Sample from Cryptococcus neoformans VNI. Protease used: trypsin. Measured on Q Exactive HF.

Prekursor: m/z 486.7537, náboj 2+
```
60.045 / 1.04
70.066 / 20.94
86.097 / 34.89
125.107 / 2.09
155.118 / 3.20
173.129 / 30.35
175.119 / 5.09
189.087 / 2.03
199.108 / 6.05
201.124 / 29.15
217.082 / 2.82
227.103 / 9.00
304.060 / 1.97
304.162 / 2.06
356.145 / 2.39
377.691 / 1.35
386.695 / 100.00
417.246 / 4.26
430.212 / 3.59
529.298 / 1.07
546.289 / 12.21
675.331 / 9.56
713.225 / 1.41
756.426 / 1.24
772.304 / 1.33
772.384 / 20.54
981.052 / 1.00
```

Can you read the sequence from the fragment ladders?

Precursor neutral mass is 971.493 Da (m/z 486.7537, charge state 2+).

Stepping through the y ions from the C-terminus, beginning from water plus a proton (19.018):
y1 175.119: +156.101 = R
y2 304.162: +129.043 = E
y3 417.246: +113.084 = L/I
y4 546.289: +129.043 = E
y5 675.331: +129.042 = E
y6 772.384: +97.053 = P
Remaining mass between the last y ion and MH+: 200.12 = possibly L/I + S, or T + V

Reading, N- to C-terminus: [gap 200.12]PEELER (unresolved stretches are given as masses). Any L could be I.

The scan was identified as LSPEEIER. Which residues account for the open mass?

Gap 200.12 -> LS (200.116)
The whole peptide comes to 971.492 Da, against 971.493 measured.

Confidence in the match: 99%
Ion assignments: 175.119: y1 | 304.162: y2 | 417.246: y3 | 546.289: y4 | 675.331: y5 | 772.384: y6 | 386.695: y6²⁺ | 430.212: y7²⁺ | 201.124: b2 | 377.691: y6-H2O²⁺ | 173.129: a2 | 199.108: internal-PE-CO | 227.103: internal-PE | 356.145: internal-PEE | 60.045: immonium S | 70.066: immonium P | 86.097: immonium L/I